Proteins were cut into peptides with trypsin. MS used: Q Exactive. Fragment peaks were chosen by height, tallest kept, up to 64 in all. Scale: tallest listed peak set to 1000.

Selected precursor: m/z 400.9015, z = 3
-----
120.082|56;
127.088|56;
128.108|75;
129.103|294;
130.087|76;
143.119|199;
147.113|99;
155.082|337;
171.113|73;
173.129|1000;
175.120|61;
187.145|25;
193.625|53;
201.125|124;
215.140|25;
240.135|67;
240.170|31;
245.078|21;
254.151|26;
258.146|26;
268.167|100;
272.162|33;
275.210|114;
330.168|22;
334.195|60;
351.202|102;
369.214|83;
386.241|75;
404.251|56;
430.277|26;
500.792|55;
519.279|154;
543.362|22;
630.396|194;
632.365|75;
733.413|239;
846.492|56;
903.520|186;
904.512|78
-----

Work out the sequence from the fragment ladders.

The uncharged mass of the precursor at m/z 400.9015 (3+) is 1199.683 Da.

In the y series, reading runs from the C-terminus and begins at water plus a proton (19.018):
y1 147.113: +128.095 = K
y2 275.210: +128.097 = K
y3 404.251: +129.041 = E
y4 519.279: +115.028 = D
y5 632.365: +113.086 = L/I
y6 733.413: +101.048 = T
y7 846.492: +113.079 = L/I
y8 903.520: +57.028 = G
Beyond the last y ion, up to the whole peptide (MH+): 297.17 = a stretch of undetermined residues

Result: [297.17 Da]GLTLDEKK, incomplete where a mass is shown. Each L may be isoleucine.

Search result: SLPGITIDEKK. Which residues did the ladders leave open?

297.17: SLP, 297.169 by calculation
Its calculated mass is 1199.676 Da, and the precursor gives 1199.683.

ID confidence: confident
Fragment annotation:
y1	147.113
y2	275.210
y3	404.251
y4	519.279
y5	632.365
y6	733.413
y7	846.492
y8	903.520
y9++	500.792
y9+++	334.195
b2	201.125
y1-H2O	129.103
y1-NH3	130.087
y3-H2O	386.241
y3-H2O++	193.625
a2	173.129
int PG-CO	127.088
int GI-CO	143.119
int PG	155.082
int GI	171.113
int IT-CO	187.145
int IT	215.140
int EK-H2O	240.135
int DE	245.078
int GIT-H2O	254.151
int EK	258.146
int LPG	268.167
int GIT	272.162
int TID	330.168
int PGIT	369.214